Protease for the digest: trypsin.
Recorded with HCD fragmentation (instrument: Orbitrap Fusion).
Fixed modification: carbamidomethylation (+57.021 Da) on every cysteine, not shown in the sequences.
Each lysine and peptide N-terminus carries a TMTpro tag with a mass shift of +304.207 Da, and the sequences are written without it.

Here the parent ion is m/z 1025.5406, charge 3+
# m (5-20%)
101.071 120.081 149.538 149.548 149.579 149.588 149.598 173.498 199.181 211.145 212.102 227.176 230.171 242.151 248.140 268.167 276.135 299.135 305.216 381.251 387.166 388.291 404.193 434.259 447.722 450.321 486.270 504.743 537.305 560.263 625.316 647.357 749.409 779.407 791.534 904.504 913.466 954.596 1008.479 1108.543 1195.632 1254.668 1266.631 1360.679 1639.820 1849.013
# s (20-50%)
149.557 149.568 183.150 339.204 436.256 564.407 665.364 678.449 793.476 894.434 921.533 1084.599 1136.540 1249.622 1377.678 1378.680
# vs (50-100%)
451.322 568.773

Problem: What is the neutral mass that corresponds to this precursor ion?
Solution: The value is 3073.600 Da, the product of (m/z − 1.00728) and 3.

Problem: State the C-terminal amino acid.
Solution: Lysine [K].

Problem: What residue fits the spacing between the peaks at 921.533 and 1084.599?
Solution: A gap of 163.066 fits tyrosine (Y), residue mass 163.063.

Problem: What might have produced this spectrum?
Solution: MTQNDNQLQPIQFQYQDNIK
Certainty: good, 90%

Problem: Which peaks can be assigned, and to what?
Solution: [(101.071, "immonium Q"), (120.081, "immonium F"), (183.150, "int PI-CO"), (211.145, "int PI"), (242.151, "int QL"), (248.140, "int QF-CO"), (276.135, "int QF"), (305.216, "intact tag"), (339.204, "int LQP"), (404.193, "int QFQ"), (436.256, "b1"), (451.322, "y1"), (486.270, "int PIQF"), (537.305, "b2"), (564.407, "y2"), (647.357, "b3-H2O"), (665.364, "b3"), (678.449, "y3"), (779.407, "b4"), (793.476, "y4"), (894.434, "b5"), (904.504, "y5-NH3"), (921.533, "y5"), (1008.479, "b6"), (1084.599, "y6"), (1108.543, "a7"), (1136.540, "b7"), (1195.632, "y7-NH3"), (1249.622, "b8"), (1377.678, "b9"), (1378.680, "b9 isotope")]